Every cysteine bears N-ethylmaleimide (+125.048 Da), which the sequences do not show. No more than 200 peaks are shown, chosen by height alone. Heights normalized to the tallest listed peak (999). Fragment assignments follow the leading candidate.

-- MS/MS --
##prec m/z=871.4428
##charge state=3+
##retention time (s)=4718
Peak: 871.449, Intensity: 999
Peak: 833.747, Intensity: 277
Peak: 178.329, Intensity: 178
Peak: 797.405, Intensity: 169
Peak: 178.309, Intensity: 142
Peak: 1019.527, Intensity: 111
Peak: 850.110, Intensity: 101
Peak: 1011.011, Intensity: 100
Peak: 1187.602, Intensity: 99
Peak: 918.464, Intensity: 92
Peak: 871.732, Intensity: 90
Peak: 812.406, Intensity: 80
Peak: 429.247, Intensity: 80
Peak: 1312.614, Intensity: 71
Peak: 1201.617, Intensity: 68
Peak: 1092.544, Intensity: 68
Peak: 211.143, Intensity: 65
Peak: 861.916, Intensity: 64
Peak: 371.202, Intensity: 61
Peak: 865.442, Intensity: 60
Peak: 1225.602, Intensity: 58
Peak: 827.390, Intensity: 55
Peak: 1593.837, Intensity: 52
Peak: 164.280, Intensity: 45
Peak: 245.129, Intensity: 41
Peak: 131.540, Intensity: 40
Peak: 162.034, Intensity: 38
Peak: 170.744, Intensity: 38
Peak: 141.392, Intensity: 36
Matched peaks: 371.20 is y3+ +HSK, 1225.60 is y10+, 1312.61 is y11+ +S, 797.41 is y14++ +PAI, 861.92 is y15++ +E, 918.46 is y16++ +L, 1011.01 is y18++ +NA, 1092.54 is y19++ +Y, 1201.62 is y21++ +FA, 833.75 is y22+++ +P, 211.14 is b2+ +LP, 429.25 is b4+ +FA, 1019.53 is b9+, 1187.60 is b11+ +PA, 850.11 is prec-CH4SO+++, 865.44 is prec-H2O+++, 245.13 is internal PF
Possible identities:
1. LPFAYNALEPAISSQIM(ox)ELHHSK (highly likely)
Calculated mass: 2611.3105 Da
Cleavages seen: 11 of 22
Protein: Superoxide dismutase (AAT19DRAFT_15909, A0A2T0A5F0)
Location: 22-44
Measured neutral mass: 2611.307 Da

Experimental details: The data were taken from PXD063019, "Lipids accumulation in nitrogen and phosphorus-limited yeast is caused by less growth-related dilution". The study covers Yarrowia lipolytica and Rhodotorula toruloides. Sample details: strain: IFO0880; material: cells; method: label-free data-dependent acquisition, Orbitrap Fusion Lumos. Digestion: trypsin. Fragmented by HCD.